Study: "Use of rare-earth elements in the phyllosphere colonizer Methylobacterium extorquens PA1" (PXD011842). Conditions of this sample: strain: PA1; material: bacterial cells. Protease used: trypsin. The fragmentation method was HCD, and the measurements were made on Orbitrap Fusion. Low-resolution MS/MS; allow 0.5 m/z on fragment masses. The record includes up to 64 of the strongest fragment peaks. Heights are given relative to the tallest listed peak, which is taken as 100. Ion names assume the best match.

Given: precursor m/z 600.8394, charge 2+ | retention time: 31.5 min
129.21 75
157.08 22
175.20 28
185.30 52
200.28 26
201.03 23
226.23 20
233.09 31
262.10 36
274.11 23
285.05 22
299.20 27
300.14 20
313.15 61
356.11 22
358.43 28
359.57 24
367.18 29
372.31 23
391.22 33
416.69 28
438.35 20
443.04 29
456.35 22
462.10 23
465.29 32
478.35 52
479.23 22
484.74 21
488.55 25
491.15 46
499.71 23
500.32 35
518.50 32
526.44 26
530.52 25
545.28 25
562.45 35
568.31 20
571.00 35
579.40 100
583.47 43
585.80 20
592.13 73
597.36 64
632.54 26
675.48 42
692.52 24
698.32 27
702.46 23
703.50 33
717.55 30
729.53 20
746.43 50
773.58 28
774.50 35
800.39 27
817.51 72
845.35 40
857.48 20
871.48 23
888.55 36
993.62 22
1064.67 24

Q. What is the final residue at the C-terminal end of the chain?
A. Arginine, R.

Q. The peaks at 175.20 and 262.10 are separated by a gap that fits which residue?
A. Here the gap is 86.90, a match for serine (S) with its residue mass of 87.03.

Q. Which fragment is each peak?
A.
m/z 175.20: y1
m/z 262.10: y2
m/z 391.22: y3
m/z 562.45: y4
m/z 675.48: y5
m/z 746.43: y6
m/z 817.51: y7
m/z 888.55: y8
m/z 185.30: b2
m/z 313.15: b3
m/z 526.44: b6
m/z 545.28: y4-NH3
m/z 729.53: y6-NH3
m/z 800.39: y7-NH3
m/z 871.48: y8-NH3
m/z 367.18: b4-NH3
m/z 438.35: b5-NH3
m/z 285.05: a3
m/z 157.08: a2 or y1-H2O
m/z 592.13: p-H2O^2

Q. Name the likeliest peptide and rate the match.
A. LAQAAALK[Carbamyl]ESR (high, 90%)

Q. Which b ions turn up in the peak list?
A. b2, b3 and b6.